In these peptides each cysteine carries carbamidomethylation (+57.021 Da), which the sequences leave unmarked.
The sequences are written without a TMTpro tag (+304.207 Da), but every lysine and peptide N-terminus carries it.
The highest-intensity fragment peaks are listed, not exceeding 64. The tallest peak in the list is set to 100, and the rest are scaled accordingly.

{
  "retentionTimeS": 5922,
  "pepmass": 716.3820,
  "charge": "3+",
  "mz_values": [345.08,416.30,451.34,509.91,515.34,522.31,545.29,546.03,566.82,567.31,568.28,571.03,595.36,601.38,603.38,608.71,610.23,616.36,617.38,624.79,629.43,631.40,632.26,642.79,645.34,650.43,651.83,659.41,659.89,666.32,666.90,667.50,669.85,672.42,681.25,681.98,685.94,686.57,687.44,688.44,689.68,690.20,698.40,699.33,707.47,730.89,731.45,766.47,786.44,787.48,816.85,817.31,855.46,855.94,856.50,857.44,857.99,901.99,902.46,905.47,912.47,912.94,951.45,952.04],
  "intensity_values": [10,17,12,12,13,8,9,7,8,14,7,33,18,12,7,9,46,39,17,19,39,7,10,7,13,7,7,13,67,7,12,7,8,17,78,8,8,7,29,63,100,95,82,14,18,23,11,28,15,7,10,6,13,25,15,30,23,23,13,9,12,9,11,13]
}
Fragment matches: 345.08 y3 | 416.30 y4 | 515.34 y5 | 616.36 y6 | 687.44 y7 | 786.44 y8 | 686.57 y13 2+ | 905.47 b6 | 624.79 b9 2+ | 681.25 b10 2+ | 730.89 b11 2+ | 766.47 b12 2+ | 816.85 b13 2+ | 901.99 b15 2+ | 951.45 b16 2+ | 857.44 b14-H2O 2+ | 617.38 y6 iso1 | 787.48 y8 iso1
Candidate: GMPDAELDDLVATVAVAR - 90%
PTMs: only the fixed ones | Mass error: -1.1 ppm | Share of listed intensity explained: 29% | Observed mass: 2146.124 Da | Residues whose order the peaks leave open: G1-A5, L7-D9, A17-R18

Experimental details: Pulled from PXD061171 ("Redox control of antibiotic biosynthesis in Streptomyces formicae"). Sample species: Streptomyces formicae. Experimental condition: material: whole-cell biomass; medium: SFM agar; time: 5 days growth. The digesting enzyme was trypsin. Tandem mass spectra were obtained on Orbitrap Eclipse by means of CID fragmentation. Fragment masses are of low resolution, good to about 0.5 m/z.